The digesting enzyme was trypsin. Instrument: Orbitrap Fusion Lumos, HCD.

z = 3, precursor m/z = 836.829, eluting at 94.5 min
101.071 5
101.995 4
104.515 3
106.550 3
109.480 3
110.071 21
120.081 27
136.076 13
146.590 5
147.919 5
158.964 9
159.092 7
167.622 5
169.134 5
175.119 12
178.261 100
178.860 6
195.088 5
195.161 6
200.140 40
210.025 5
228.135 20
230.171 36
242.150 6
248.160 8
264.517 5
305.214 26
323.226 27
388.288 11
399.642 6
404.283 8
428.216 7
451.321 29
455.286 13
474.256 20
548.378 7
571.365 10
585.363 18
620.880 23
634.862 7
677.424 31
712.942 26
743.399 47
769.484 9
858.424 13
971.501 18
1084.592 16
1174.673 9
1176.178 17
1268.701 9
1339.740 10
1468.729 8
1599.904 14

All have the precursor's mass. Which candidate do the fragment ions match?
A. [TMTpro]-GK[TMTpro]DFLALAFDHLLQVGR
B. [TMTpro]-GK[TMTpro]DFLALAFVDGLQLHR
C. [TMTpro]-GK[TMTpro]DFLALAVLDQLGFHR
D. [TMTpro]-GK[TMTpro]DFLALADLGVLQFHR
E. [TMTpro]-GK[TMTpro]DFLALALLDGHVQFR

Best fit: E
Tally of matched b and y ions: 11 for A, 11 for B, 11 for C, 11 for D and 15 for E.

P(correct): 99%
Annotated peaks: 743.399: y6, 677.424: b7++, 120.081: immonium F, 305.214: whole tag, 712.942: b8++, 620.880: b6++, 110.071: immonium H, 971.501: y8, 585.363: b5++, 1084.592: y9, 1599.904: y14, 455.286: b3++, 858.424: y7, 175.119: y1, 1339.740: y12, 1268.701: y11, 769.484: b9++, 634.862: y11++, 101.071: immonium Q